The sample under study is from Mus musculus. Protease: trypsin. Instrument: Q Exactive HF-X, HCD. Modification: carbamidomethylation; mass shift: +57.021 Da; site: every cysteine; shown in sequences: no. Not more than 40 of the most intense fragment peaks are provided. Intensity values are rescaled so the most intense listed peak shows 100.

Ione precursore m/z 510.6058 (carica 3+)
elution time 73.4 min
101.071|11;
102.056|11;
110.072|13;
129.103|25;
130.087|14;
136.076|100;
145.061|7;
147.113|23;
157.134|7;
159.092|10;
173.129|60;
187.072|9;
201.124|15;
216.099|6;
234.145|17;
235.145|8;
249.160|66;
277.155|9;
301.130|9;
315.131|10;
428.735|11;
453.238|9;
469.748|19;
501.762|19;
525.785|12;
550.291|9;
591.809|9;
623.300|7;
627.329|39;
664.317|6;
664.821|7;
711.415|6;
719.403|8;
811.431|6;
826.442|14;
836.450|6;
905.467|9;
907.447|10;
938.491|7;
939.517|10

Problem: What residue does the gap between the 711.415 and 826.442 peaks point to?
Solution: A residue mass of 115.027, that of aspartate (D), matches the observed gap of 115.027.

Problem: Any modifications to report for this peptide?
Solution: Modifications to report: none.

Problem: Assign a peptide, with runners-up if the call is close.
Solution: {"YIADQLDHLNISK": "confident"}

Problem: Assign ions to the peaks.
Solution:
mz,ion
101.07,immonium Q
110.07,immonium H
129.10,y1-H2O
130.09,y1-NH3
136.08,immonium Y
147.11,y1
173.13,int(IS-CO)
187.07,int(AD)
201.12,int(IS)
234.15,y2
249.16,a2
277.16,b2
315.13,int(ADQ)
525.79,y9-NH3^2
591.81,y10^2
627.33,y11^2
711.42,y6
826.44,y7

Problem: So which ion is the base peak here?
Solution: The annotation at m/z 136.076 is immonium Y, which stands for the immonium ion of tyrosine.

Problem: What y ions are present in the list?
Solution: y1, y2, y6, y7, y10 and y11.